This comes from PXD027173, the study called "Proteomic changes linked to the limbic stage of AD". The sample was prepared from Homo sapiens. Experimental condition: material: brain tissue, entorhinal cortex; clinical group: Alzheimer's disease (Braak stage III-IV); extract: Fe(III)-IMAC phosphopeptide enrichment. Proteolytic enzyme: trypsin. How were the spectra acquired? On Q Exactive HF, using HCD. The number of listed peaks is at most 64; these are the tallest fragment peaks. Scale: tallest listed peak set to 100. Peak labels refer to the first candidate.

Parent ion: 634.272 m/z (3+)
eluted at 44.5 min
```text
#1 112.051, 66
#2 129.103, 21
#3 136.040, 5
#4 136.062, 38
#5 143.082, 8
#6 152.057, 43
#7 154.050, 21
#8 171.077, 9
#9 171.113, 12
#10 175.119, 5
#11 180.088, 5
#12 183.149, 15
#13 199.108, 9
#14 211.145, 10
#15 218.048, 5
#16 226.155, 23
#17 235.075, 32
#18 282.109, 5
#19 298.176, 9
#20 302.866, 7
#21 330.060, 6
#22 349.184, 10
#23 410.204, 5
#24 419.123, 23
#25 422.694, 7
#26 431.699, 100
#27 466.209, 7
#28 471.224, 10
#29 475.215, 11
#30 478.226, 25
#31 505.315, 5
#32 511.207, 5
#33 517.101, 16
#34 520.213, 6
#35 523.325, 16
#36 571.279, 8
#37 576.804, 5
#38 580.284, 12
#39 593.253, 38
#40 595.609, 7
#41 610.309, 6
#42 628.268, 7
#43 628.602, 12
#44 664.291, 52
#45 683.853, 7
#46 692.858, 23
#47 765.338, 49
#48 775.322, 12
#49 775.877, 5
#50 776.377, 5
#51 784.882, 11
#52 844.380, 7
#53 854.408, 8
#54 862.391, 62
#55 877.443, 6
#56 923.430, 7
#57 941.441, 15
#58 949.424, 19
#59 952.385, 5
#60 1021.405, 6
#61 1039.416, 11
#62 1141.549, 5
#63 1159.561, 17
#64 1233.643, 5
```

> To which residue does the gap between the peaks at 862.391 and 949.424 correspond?
Gap: 87.033 | Match: serine (S) | Residue mass: 87.032

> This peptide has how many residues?
A total of 17 residues.

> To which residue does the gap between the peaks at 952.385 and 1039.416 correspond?
A residue mass of 87.032, that of serine (S), matches the observed gap of 87.031.

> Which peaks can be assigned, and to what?
431.699  y8++
862.391  y8
664.291  y6
765.338  y7
593.253  y5
235.075  b2
478.226  y4
419.123  b4-H3PO4
692.858  y13++
226.155  PK internal
949.424  y9
1159.561  y11
517.101  b4
523.325  PKPLS internal
941.441  b9-H3PO4
183.149  PL-CO internal
628.602  prec-NH3+++
171.113  PT-CO internal
580.284  y11++
784.882  y15-H3PO4++
475.215  y9++
1039.416  b9
349.184  y3
211.145  PL internal
471.224  b9-H3PO4++
199.108  PT internal
298.176  PLS internal
171.077  b2-CH4SO
571.279  y11-H2O++
854.408  b8-H3PO4
628.268  prec-H2O+++
683.853  y13-H2O++
844.380  y8-H2O
466.209  y9-H2O++
422.694  y8-H2O++
520.213  b9++
1021.405  b9-H2O
175.119  y1
1141.549  y11-H2O
952.385  b8
511.207  b9-H2O++

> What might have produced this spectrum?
{"SM(+15.99)S(+79.97)DPKPLSPTADESSR": "99%"}